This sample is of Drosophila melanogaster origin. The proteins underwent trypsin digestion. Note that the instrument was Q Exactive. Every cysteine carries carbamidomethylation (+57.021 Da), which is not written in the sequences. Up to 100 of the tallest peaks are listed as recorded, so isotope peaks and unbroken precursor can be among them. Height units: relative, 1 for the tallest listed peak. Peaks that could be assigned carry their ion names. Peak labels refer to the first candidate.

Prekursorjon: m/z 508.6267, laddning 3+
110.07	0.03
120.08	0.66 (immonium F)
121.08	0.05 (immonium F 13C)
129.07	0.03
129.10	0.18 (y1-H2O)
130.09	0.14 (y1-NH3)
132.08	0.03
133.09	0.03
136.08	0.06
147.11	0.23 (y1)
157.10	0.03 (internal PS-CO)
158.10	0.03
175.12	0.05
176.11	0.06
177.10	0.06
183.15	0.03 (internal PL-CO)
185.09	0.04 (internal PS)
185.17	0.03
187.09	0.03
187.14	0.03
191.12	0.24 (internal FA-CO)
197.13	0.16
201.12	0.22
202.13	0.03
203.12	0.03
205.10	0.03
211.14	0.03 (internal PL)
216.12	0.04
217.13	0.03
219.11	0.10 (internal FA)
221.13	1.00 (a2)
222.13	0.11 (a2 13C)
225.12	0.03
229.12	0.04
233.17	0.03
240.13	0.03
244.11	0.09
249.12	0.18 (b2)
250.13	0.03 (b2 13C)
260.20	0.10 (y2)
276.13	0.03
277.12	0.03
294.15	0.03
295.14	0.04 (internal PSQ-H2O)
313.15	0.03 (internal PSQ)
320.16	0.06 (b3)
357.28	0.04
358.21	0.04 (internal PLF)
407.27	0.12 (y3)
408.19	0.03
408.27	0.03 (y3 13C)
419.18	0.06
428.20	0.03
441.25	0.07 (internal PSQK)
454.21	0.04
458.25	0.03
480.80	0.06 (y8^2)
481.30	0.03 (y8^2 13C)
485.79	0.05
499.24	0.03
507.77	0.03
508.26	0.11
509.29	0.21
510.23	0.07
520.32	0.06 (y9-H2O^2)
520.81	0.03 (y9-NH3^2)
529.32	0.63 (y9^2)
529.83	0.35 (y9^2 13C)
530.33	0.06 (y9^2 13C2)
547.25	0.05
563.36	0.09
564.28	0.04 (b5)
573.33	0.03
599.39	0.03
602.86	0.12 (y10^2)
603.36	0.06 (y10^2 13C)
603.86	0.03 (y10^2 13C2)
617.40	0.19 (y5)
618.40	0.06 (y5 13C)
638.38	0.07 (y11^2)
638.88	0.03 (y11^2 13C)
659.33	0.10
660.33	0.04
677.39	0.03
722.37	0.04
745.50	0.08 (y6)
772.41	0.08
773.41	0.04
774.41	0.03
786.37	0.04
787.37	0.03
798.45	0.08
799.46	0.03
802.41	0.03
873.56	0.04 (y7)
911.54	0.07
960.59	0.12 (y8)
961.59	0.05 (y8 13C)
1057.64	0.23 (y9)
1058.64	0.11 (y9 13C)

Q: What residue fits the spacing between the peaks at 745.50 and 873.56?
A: They sit 128.06 apart, and that matches glutamine (Q) (residue mass 128.06).

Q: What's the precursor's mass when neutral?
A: 1522.858 Da, calculated as (m/z − 1.00728) × 3.

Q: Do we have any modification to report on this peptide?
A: No reportable modification.

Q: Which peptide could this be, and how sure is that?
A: TFAFPSQKPLFIK [99%]

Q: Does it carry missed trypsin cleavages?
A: Zero missed sites.

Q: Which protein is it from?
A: ATP-binding cassette sub-family F member 1 (Dmel\CG1703, Q9VYW4), residues 680 to 692; number of other genes with the same peptide: 1.